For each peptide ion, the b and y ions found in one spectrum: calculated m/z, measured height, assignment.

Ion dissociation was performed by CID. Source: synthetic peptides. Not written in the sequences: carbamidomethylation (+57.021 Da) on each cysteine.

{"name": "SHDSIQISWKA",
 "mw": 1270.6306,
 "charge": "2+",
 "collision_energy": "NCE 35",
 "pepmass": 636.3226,
 "moz": [1054.495, 1047.547, 932.520, 868.416, 845.488, 781.384, 732.404, 668.300, 604.345, 592.807, 591.799, 540.241, 527.751, 524.277, 491.261, 466.764, 434.712, 427.157, 423.248, 404.229, 391.196, 366.706, 340.125, 334.654, 270.624, 225.098, 218.150],
 "h": [48.0, 100.0, 38.0, 47.0, 12.0, 68.0, 24.0, 66.0, 47.0, 31.0, 17.0, 17.0, 6.0, 4.0, 49.0, 2.0, 4.0, 7.0, 1.0, 11.0, 2.0, 4.0, 15.0, 4.0, 3.0, 37.0, 10.0],
 "assignment": ["b9", "y9", "y8", "b8", "y7", "b7", "y6", "b6", "y5", "y10++", "b10++", "b5", "b9++", "y9++", "y4", "y8++", "b8++", "b4", "y7++", "y3", "b7++", "y6++", "b3", "b6++", "b5++", "b2", "y2"]}

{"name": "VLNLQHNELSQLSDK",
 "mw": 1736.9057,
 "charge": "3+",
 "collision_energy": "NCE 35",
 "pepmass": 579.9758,
 "moz": [948.490, 819.926, 790.430, 763.384, 706.362, 695.378, 677.346, 649.820, 638.836, 590.314, 568.345, 531.291, 517.262, 474.749, 462.256, 440.287, 349.172, 327.203, 213.160],
 "h": [2.0, 12.0, 4.0, 100.0, 9.0, 2.0, 12.0, 5.0, 2.0, 1.0, 4.0, 6.0, 4.0, 7.0, 2.0, 1.0, 3.0, 2.0, 6.0],
 "assignment": ["b8", "y14++", "y7", "y13++", "y12++", "b12++", "y6", "y11++", "b11++", "y5", "b5", "b9++", "y9++", "b8++", "y4", "b4", "y3", "b3", "b2"]}

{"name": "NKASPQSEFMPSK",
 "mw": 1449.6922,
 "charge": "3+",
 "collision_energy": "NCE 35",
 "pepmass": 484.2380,
 "moz": [842.400, 825.381, 738.349, 713.358, 668.832, 652.801, 626.326, 609.307, 604.784, 569.266, 560.758, 525.750, 498.267, 495.238, 462.238, 421.704, 413.194, 401.214, 369.678, 357.182, 331.198, 314.182, 305.157, 249.637, 243.145, 234.145, 201.111, 147.113],
 "h": [2.0, 39.0, 23.0, 7.0, 9.0, 8.0, 29.0, 85.0, 3.0, 9.0, 52.0, 5.0, 4.0, 22.0, 40.0, 44.0, 100.0, 15.0, 7.0, 21.0, 40.0, 65.0, 11.0, 4.0, 5.0, 3.0, 3.0, 1.0],
 "assignment": ["b8", "y7", "y6", "b7", "y12++", "b12++", "b6", "y5", "y11++", "y10++", "b10++", "y9++", "b5", "b9++", "y4", "b8++", "y7++", "b4", "y6++", "b7++", "y3", "b3", "y5++", "b5++", "b2", "y2", "b4++", "y1"]}

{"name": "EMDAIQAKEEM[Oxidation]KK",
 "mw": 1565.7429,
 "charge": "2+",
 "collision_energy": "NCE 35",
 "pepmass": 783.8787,
 "moz": [1420.645, 1292.550, 1145.514, 1120.603, 1016.472, 1007.519, 887.429, 879.460, 808.423, 759.334, 719.357, 710.826, 688.297, 680.328, 653.837, 646.779, 596.324, 560.238, 551.286, 447.154, 444.218, 440.234, 422.243, 376.117],
 "h": [14.6, 14.6, 31.2, 14.6, 16.7, 31.2, 6.2, 58.3, 29.2, 14.6, 100.0, 37.5, 12.5, 33.3, 27.1, 6.2, 60.4, 22.9, 31.2, 16.7, 4.2, 4.2, 16.7, 6.2],
 "assignment": ["b12", "b11", "b10", "y9", "b9", "y8", "b8", "y7", "y6", "b7", "y12++", "b12++", "b6", "y5", "y11++", "b11++", "y10++", "b5", "y4", "b4", "b8++", "y7++", "y3", "b3"]}

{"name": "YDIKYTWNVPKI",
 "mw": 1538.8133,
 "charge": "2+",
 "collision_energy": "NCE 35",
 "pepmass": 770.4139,
 "moz": [1280.631, 1183.578, 1148.646, 1084.510, 1020.551, 970.467, 857.488, 784.388, 756.440, 704.867, 688.882, 683.340, 640.819, 631.369, 592.293, 574.827, 570.361, 542.759, 520.277, 510.779, 485.737, 456.318, 429.248, 392.182, 357.250, 279.098, 260.197],
 "h": [2.4, 65.0, 16.9, 4.8, 51.8, 7.2, 24.1, 8.4, 16.9, 33.7, 16.9, 22.9, 16.9, 100.0, 2.4, 13.3, 15.7, 3.6, 6.0, 15.7, 7.2, 15.7, 3.6, 9.6, 44.6, 8.4, 3.6],
 "assignment": ["b10", "b9", "y9", "b8", "y8", "b7", "y7", "b6", "y6", "b11++", "y11++", "b5", "b10++", "y10++", "b9++", "y9++", "y5", "b8++", "b4", "y8++", "b7++", "y4", "y7++", "b3", "y3", "b2", "y2"]}

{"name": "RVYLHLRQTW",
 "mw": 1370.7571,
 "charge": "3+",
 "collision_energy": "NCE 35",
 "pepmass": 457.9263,
 "moz": [840.448, 703.389, 669.383, 608.335, 590.305, 584.341, 558.801, 533.817, 532.324, 469.788, 434.203, 420.727, 419.240, 391.737, 335.195, 306.145, 205.097],
 "h": [6.0, 60.0, 11.0, 2.0, 30.0, 100.0, 2.0, 42.0, 74.0, 14.0, 2.0, 27.0, 12.0, 6.0, 62.0, 7.0, 15.0],
 "assignment": ["y6", "y5", "b5", "y9++", "y4", "b9++", "y8++", "b8++", "b4", "b7++", "y3", "y6++", "b3", "b6++", "b5++", "y2", "y1"]}

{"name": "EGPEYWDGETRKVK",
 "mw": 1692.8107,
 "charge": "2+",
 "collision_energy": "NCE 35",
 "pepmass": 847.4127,
 "moz": [1547.713, 1448.644, 1320.549, 1281.659, 1118.595, 1063.400, 932.516, 877.336, 817.489, 782.891, 774.360, 762.309, 760.468, 754.381, 724.826, 705.854, 660.778, 641.333, 631.425, 576.230, 530.377, 466.762, 413.167, 374.276],
 "h": [3.4, 4.5, 2.2, 7.9, 22.5, 3.4, 15.7, 23.6, 100.0, 94.4, 93.3, 6.7, 12.4, 15.7, 4.5, 2.2, 1.1, 12.4, 18.0, 6.7, 6.7, 1.1, 1.1, 2.2],
 "assignment": ["b13", "b12", "b11", "y10", "y9", "b9", "y8", "b7", "y7", "y13++", "b13++", "b6", "y6", "y12++", "b12++", "y11++", "b11++", "y10++", "y5", "b5", "y4", "y8++", "b4", "y3"]}

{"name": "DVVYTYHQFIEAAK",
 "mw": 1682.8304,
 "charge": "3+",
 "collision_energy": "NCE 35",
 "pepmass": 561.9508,
 "moz": [735.375, 685.841, 604.309, 553.785, 477.234, 314.171, 215.103],
 "h": [100.0, 73.0, 5.0, 2.0, 1.0, 5.0, 10.0],
 "assignment": ["y12++", "y11++", "y10++", "y9++", "b4", "b3", "b2"]}

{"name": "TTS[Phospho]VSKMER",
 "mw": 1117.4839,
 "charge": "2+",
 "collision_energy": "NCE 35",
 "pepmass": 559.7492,
 "moz": [944.379, 916.396, 815.337, 749.397, 684.296, 650.329, 563.297, 509.225, 472.693, 469.169, 458.702, 435.202, 408.172, 375.202, 370.101, 342.652, 325.668, 304.162, 203.103, 175.119],
 "h": [16.0, 13.0, 5.0, 94.0, 10.0, 82.0, 3.0, 14.0, 9.0, 4.0, 100.0, 59.0, 1.0, 15.0, 7.0, 1.0, 5.0, 11.0, 20.0, 21.0],
 "assignment": ["b8", "y7", "b7", "y6", "b6", "y5", "y4", "y8++", "b8++", "b4", "y7++", "y3", "b7++", "y6++", "b3", "b6++", "y5++", "y2", "b2", "y1"]}

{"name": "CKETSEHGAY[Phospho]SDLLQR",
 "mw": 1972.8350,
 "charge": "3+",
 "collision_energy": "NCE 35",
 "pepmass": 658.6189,
 "moz": [1239.552, 1102.493, 1045.471, 974.434, 929.378, 907.409, 900.369, 872.357, 843.362, 836.340, 779.798, 778.841, 735.298, 731.405, 728.317, 723.256, 684.801, 644.373, 622.226, 620.280, 606.255, 551.750, 529.346, 523.239, 519.223, 500.711, 487.721, 465.193, 436.682, 418.175, 416.262, 322.690, 303.178, 289.133, 265.176],
 "h": [2.0, 67.0, 20.0, 54.0, 3.0, 6.0, 9.0, 33.0, 61.0, 24.0, 26.0, 100.0, 19.0, 47.0, 29.0, 36.0, 5.0, 24.0, 31.0, 100.0, 6.0, 28.0, 80.0, 9.0, 11.0, 35.0, 7.0, 20.0, 28.0, 23.0, 27.0, 2.0, 15.0, 14.0, 2.0],
 "assignment": ["y10", "y9", "y8", "y7", "b8", "y15++", "b15++", "b7", "y14++", "b14++", "b13++", "y13++", "b6", "y6", "y12++", "b12++", "y11++", "y5", "b10++", "y10++", "b5", "y9++", "y4", "y8++", "b4", "b9++", "y7++", "b8++", "b7++", "b3", "y3", "y5++", "y2", "b2", "y4++"]}

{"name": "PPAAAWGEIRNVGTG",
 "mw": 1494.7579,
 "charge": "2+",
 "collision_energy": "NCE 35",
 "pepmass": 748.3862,
 "moz": [1398.712, 1301.660, 1262.664, 1230.623, 1163.596, 1159.585, 1088.548, 1049.553, 902.469, 893.452, 845.448, 780.367, 716.405, 710.870, 699.860, 660.346, 651.325, 631.836, 615.815, 603.321, 594.303, 582.301, 580.296, 544.778, 525.280, 447.220, 423.227, 408.224, 337.187, 266.150],
 "h": [14.0, 21.0, 3.0, 30.0, 4.0, 39.0, 88.0, 10.0, 100.0, 11.0, 17.0, 35.0, 78.0, 73.0, 45.0, 12.0, 13.0, 33.0, 5.0, 22.0, 25.0, 30.0, 4.0, 3.0, 10.0, 2.0, 1.0, 23.0, 19.0, 9.0],
 "assignment": ["y14", "y13", "b12", "y12", "b11", "y11", "y10", "b10", "y9", "b9", "y8", "b8", "y7", "b14++", "y14++", "b13++", "b7", "b12++", "y12++", "y6", "b6", "b11++", "y11++", "y10++", "b10++", "y5", "y8++", "b5", "b4", "b3"]}

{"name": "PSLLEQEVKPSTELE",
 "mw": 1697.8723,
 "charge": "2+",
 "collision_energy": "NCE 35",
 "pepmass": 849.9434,
 "moz": [1514.795, 1438.742, 1401.711, 1309.700, 1288.627, 1208.652, 1159.584, 1121.620, 1031.526, 1024.567, 902.483, 896.472, 803.415, 801.417, 797.404, 776.417, 757.901, 719.875, 701.359, 675.320, 668.361, 655.354, 580.296, 578.267, 540.303, 516.266, 512.787, 491.235, 411.260, 298.176, 261.145],
 "h": [3.0, 10.0, 10.0, 6.0, 21.0, 6.0, 19.0, 2.0, 18.0, 76.0, 33.0, 92.0, 89.0, 7.0, 46.0, 51.0, 8.0, 23.0, 2.0, 100.0, 22.0, 2.0, 1.0, 2.0, 22.0, 1.0, 4.0, 3.0, 10.0, 7.0, 3.0],
 "assignment": ["y13", "b13", "y12", "b12", "y11", "b11", "y10", "b10", "y9", "b9", "y8", "b8", "y7", "y14++", "b7", "b14++", "y13++", "b13++", "y12++", "y6", "b6", "b12++", "y10++", "y5", "b5", "y9++", "b9++", "y4", "b4", "b3", "y2"]}

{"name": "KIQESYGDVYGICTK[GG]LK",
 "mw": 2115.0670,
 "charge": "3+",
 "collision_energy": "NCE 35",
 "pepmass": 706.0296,
 "moz": [1353.668, 1240.584, 1195.650, 1183.563, 1096.582, 1020.500, 994.493, 985.488, 937.951, 933.519, 928.946, 921.431, 876.497, 873.922, 809.401, 807.877, 806.404, 765.885, 763.413, 757.353, 749.383, 684.353, 677.338, 655.842, 620.796, 603.382, 598.329, 592.285, 586.320, 548.795, 510.753, 502.335, 499.287, 467.263, 461.219, 438.752, 403.706, 382.210, 370.245, 260.197, 242.186],
 "h": [8.0, 23.0, 1.0, 16.0, 27.0, 55.0, 16.0, 29.0, 4.0, 76.0, 7.0, 31.0, 21.0, 3.0, 5.0, 2.0, 3.0, 4.0, 100.0, 3.0, 5.0, 7.0, 10.0, 5.0, 16.0, 35.0, 10.0, 5.0, 4.0, 44.0, 5.0, 14.0, 5.0, 17.0, 4.0, 8.0, 1.0, 11.0, 4.0, 4.0, 2.0],
 "assignment": ["b12", "b11", "y9", "b10", "y8", "b9", "y16++", "b16++", "y15++", "y7", "b15++", "b8", "y6", "y14++", "y13++", "b14++", "b7", "y12++", "y5", "b13++", "b6", "y11++", "b12++", "y10++", "b11++", "y4", "y9++", "b10++", "b5", "y8++", "b9++", "y3", "b4", "y7++", "b8++", "y6++", "b7++", "y5++", "b3", "y2", "b2"]}